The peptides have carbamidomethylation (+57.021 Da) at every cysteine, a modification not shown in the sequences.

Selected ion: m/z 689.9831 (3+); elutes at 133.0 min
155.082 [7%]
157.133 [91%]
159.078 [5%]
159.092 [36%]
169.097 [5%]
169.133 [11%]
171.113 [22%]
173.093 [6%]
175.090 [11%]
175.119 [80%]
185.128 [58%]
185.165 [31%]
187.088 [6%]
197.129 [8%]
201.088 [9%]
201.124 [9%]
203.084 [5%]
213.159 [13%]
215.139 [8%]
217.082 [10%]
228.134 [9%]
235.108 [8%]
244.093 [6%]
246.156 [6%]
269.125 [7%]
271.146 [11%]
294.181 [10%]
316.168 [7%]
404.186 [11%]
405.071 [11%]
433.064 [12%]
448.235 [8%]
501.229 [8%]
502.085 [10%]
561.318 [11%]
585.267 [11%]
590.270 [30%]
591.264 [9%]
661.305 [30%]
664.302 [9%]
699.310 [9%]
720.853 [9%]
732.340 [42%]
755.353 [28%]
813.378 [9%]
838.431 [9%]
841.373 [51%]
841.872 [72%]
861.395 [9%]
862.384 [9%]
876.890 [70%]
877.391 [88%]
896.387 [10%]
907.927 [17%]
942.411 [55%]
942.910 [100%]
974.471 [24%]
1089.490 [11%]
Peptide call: ALMAGDLAVDDLEAAWNDR with a sodium ion in place of a proton (+21.982 Da) (unlocalised) - 0.90
Marked peaks:
- a2, 157.133
- W immonium, 159.092
- int AV, 171.113
- int EA-28, 173.093
- int MA-28, 175.090
- y1, 175.119
- b2, 185.128
- int EA, 201.088
- int MA, 203.084
- int AGD, 244.093
- b3, 316.168
- y3, 404.186
- y4, 590.270
- y5, 661.305
- y6, 732.340
- y13^2+, 755.353
- y15^2+, 841.373
- y15^2+ isotope, 841.872
- y7, 861.395
- y16^2+, 876.890
- y16^2+ isotope, 877.391
- y17^2+, 942.411
- y17^2+ isotope, 942.910
- y8, 974.471
- y9, 1089.490

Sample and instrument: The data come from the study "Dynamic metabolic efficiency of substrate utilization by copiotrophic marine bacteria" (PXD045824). The study covers Alteromonas macleodii and Ruegeria pomeroyi DSS-3. Recorded for this sample: strain: DSS-3; material: cells; medium: acetate. The digesting enzyme was trypsin. Data acquired on Orbitrap Fusion.